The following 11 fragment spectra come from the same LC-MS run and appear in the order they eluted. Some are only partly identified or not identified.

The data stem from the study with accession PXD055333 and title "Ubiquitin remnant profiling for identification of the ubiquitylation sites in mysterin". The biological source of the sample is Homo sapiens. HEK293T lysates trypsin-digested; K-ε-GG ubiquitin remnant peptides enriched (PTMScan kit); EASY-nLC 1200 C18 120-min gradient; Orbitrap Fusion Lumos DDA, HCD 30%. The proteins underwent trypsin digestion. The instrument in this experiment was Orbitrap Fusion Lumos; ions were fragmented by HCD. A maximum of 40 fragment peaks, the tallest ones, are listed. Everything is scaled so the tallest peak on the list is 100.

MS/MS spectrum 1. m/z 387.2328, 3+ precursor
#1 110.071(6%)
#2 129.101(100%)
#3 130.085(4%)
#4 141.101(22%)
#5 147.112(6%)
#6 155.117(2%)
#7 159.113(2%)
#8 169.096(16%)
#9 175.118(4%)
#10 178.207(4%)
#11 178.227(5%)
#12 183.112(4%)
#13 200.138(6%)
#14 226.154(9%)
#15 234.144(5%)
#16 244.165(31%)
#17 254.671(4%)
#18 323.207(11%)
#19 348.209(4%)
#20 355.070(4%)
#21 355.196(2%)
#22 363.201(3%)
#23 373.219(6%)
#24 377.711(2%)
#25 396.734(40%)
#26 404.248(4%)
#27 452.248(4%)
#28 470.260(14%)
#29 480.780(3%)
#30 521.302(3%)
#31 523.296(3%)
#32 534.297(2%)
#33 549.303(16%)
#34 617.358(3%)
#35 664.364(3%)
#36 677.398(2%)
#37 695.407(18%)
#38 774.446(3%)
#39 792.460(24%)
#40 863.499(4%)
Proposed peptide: none found

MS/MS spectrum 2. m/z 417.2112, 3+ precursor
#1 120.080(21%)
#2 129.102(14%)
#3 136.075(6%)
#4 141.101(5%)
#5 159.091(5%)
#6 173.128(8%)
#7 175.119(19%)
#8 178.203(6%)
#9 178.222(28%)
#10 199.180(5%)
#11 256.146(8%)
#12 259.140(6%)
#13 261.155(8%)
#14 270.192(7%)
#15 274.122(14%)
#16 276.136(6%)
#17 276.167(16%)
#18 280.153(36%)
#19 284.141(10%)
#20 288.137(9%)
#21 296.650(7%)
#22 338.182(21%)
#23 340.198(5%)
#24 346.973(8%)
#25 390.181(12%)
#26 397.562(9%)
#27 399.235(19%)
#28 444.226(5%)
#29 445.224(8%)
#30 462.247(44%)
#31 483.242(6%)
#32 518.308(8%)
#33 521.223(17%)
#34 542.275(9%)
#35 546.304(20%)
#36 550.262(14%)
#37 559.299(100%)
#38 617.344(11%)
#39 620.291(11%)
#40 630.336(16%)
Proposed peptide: not identified

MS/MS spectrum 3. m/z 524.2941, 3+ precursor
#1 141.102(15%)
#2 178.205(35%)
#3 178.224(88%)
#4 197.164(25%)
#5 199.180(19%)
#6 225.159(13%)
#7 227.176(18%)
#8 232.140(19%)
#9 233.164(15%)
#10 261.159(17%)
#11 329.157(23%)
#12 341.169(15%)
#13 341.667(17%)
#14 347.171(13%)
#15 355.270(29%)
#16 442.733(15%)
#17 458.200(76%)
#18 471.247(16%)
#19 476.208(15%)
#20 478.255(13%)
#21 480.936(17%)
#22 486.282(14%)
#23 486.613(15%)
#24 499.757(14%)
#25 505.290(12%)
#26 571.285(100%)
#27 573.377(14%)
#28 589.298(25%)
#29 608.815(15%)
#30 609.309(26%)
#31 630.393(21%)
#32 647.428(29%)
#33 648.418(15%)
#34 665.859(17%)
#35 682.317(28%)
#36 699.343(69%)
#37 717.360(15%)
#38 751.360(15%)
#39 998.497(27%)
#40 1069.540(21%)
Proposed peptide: no reliable match

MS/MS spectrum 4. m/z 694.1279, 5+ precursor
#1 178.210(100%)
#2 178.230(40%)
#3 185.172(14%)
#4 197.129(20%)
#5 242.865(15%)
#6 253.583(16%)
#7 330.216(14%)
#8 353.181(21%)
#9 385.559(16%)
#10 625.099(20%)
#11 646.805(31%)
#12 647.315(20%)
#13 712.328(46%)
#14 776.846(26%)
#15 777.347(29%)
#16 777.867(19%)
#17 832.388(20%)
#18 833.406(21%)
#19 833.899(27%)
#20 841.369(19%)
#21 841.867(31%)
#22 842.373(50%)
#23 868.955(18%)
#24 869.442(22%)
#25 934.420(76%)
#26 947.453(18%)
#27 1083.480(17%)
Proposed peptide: no peptide assigned

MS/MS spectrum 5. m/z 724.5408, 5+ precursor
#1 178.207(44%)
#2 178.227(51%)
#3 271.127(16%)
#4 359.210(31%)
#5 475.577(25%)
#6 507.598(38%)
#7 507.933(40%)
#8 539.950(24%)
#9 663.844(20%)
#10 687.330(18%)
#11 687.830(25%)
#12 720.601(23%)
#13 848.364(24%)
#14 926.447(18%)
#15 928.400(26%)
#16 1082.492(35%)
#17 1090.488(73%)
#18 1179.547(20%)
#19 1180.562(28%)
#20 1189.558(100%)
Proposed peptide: no confident match

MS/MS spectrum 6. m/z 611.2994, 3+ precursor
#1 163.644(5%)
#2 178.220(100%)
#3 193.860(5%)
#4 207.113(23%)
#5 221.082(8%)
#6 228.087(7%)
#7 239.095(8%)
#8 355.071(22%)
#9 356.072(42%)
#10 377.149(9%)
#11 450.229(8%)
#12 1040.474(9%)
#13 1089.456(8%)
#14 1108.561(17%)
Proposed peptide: SFFDNISSELK[GG]TSSR, 0.60
Identified fragments:
#1 163.644(5%) unassigned
#2 178.220(100%) unassigned
#3 193.860(5%) unassigned
#4 207.113(23%) a2
#5 221.082(8%) unassigned
#6 228.087(7%) unassigned
#7 239.095(8%) unassigned
#8 355.071(22%) unassigned
#9 356.072(42%) unassigned
#10 377.149(9%) unassigned
#11 450.229(8%) y4
#12 1040.474(9%) unassigned
#13 1089.456(8%) unassigned
#14 1108.561(17%) y9

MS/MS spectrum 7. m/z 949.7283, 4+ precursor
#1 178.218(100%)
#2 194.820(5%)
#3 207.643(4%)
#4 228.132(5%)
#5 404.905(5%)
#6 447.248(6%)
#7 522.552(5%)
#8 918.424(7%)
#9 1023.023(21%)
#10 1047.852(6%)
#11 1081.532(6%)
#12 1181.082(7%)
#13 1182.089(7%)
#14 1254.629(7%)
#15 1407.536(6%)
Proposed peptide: LNLTNTK[GG]QNFFSQTPILQALQHVQASC[Carbamidomethyl]DEAHK, 0.60
Identified fragments:
#1 178.218(100%) unassigned
#2 194.820(5%) unassigned
#3 207.643(4%) unassigned
#4 228.132(5%) b2
#5 404.905(5%) unassigned
#6 447.248(6%) unassigned
#7 522.552(5%) unassigned
#8 918.424(7%) unassigned
#9 1023.023(21%) y18++
#10 1047.852(6%) unassigned
#11 1081.532(6%) unassigned
#12 1181.082(7%) y21++
#13 1182.089(7%) unassigned
#14 1254.629(7%) y22++
#15 1407.536(6%) unassigned

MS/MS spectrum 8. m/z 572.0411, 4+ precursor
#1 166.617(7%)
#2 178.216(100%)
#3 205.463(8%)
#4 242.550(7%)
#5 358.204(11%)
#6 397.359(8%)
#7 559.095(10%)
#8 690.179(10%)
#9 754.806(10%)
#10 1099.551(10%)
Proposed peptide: SPRSGTSPKGPWSSTGHVQFGK, 0.50
Identified fragments:
#1 166.617(7%) unassigned
#2 178.216(100%) unassigned
#3 205.463(8%) unassigned
#4 242.550(7%) unassigned
#5 358.204(11%) y6++
#6 397.359(8%) unassigned
#7 559.095(10%) unassigned
#8 690.179(10%) unassigned
#9 754.806(10%) unassigned
#10 1099.551(10%) y21++

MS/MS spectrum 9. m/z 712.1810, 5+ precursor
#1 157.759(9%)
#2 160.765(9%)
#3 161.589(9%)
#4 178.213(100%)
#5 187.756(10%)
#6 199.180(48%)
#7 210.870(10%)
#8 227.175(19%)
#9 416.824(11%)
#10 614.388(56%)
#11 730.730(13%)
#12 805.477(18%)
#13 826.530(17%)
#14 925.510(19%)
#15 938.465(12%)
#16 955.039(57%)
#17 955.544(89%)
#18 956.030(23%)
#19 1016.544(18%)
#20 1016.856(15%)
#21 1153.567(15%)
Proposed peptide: unassigned

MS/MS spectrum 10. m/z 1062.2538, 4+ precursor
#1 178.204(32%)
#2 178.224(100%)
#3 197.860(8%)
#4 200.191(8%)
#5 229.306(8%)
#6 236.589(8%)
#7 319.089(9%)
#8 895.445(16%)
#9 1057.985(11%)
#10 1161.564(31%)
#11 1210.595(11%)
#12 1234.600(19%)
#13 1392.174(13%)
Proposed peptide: unidentified

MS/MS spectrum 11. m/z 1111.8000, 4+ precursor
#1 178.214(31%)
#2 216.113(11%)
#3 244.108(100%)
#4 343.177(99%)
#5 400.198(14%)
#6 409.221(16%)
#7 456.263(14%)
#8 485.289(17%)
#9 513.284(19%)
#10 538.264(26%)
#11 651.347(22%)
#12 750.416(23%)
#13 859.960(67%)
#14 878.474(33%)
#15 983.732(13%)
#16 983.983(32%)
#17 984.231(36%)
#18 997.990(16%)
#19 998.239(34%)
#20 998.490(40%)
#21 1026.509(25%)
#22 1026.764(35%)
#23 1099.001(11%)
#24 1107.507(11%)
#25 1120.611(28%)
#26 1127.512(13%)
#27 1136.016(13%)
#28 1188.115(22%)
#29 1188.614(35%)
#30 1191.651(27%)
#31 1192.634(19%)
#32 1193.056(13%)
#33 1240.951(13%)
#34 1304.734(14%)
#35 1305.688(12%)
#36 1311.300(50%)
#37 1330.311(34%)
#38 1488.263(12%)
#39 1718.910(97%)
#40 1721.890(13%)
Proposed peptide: unknown